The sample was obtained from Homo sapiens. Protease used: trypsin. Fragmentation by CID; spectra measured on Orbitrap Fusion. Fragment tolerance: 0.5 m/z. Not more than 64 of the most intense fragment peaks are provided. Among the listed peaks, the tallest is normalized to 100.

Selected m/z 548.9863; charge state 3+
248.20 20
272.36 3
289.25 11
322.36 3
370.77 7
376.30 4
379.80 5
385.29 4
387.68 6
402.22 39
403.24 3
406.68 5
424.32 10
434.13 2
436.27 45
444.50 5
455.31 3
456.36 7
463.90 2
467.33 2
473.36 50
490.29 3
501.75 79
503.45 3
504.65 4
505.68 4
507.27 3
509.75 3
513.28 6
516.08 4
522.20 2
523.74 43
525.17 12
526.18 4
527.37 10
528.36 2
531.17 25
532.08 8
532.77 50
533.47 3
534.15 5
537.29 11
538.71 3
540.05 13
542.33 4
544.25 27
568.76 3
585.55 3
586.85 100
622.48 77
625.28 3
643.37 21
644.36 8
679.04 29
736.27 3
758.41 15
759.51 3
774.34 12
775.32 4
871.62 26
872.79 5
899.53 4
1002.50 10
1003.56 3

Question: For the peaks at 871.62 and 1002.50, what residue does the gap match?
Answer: The match is methionine (M): gap 130.88, residue mass 131.04.

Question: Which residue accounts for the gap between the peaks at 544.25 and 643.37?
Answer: The two peaks differ by 99.12; this matches valine (V), residue mass 99.07.

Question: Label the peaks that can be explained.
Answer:
y2 +NR	289.25
y3 +I	402.22
y4 +A	473.36
y5 +A	544.25
y6 +V	643.37
y6^2	322.36
y7 +M	774.34
y7^2	387.68
b5	758.41
b6 +L	871.62
b6^2	436.27
b7 +M	1002.50
b7^2	501.75
b9^2 +VA	586.85
b10^2 +A	622.48
b11^2 +I	679.04
y5-NH3	527.37
y3+i	403.24
y5-NH3+i	528.36
y6+i	644.36
b5+i	759.51
y7+i	775.32
b6+i	872.79
b7+i	1003.56

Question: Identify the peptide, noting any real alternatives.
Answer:
1. (+229.16)-LGWTALMVAAINR (99%)

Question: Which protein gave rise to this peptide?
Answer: Mitochondrial disaggregase (CLPB, Q9H078), residues 166 to 178.

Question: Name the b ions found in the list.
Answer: b5, b6, b7, b9, b10 and b11.